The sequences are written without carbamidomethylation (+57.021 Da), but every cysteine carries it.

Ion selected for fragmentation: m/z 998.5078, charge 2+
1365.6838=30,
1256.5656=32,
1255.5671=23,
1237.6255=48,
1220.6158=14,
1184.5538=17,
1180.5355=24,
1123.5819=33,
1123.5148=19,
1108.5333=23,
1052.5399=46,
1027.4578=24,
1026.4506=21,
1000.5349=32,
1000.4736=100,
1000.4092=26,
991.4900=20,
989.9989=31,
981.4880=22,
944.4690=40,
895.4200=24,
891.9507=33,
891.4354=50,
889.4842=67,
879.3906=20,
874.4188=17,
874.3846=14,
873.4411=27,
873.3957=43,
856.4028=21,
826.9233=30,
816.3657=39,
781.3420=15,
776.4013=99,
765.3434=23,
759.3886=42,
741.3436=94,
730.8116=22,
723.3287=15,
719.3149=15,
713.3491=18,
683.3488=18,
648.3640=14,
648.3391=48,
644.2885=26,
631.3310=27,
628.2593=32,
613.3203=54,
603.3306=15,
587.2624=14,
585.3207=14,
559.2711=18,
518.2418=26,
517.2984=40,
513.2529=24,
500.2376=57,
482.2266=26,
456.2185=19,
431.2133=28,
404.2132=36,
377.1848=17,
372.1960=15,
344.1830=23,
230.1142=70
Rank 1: TIESSIQNAYLQMIDAAK
How sure: 95%
Molecular formula: C86H142N22O30S | Matched intensity: 47% | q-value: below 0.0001 | Observed mass: 1995.001 Da | Residues whose order the peaks leave open: T1-I2, D15-K18
Annotated peaks:
- 404.21: y4
- 517.30: y5
- 648.34: y6
- 776.40: y7
- 889.48: y8
- 1052.54: y9
- 1123.58: y10
- 1237.63: y11
- 1365.68: y12
- 683.35: y12++
- 826.92: y15++
- 891.44: y16++
- 344.18: b3
- 431.21: b4
- 518.24: b5
- 631.33: b6
- 759.39: b7
- 873.44: b8
- 944.47: b9
- 1220.62: b11
- 500.24: b5-H2O
- 613.32: b6-H2O
- 856.40: b8-NH3
- 603.33: a6
- 990.00: precursor-NH3++

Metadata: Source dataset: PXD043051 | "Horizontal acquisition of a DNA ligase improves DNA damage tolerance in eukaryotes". In terms of species, the sample is from Adineta vaga. Sample conditions: material: whole animal soluble protein extract. Digestion protease: trypsin. Acquisition was done on timsTOF Pro.